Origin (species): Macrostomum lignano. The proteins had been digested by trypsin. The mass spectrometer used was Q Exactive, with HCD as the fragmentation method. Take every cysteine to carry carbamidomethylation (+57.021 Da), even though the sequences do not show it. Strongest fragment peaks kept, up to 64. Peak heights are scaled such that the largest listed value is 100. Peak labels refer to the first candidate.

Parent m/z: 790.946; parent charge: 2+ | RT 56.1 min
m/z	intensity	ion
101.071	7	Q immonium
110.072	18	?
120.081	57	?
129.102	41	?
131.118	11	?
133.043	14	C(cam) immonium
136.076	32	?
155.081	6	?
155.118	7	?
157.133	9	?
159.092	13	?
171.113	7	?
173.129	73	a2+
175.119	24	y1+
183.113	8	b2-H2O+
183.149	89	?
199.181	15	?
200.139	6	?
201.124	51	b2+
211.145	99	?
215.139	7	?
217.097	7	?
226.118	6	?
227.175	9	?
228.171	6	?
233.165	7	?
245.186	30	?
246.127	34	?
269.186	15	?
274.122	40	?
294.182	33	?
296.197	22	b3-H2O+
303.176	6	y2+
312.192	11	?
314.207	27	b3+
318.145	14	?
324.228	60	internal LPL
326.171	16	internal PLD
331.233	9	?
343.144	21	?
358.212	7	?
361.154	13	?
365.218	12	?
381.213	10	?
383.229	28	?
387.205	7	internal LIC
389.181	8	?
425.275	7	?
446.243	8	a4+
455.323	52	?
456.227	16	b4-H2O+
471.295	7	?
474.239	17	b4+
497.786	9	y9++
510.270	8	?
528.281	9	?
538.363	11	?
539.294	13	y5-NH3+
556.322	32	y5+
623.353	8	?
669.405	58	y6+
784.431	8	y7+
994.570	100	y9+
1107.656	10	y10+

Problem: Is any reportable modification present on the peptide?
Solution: Modifications to report: none.

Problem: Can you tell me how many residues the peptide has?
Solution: Its length is 14 residues.

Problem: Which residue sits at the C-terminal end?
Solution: It is arginine (R).

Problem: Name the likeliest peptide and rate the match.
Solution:
1. SLICLPLDLPGVQR, probability 99%

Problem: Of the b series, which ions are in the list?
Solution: b2, b3 and b4.

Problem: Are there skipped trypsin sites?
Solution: There are none.

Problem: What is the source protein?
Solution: Acyl-CoA dehydrogenase 6 (A0A1I8GL40), residues 232 to 245; number of other genes with the same peptide: 2.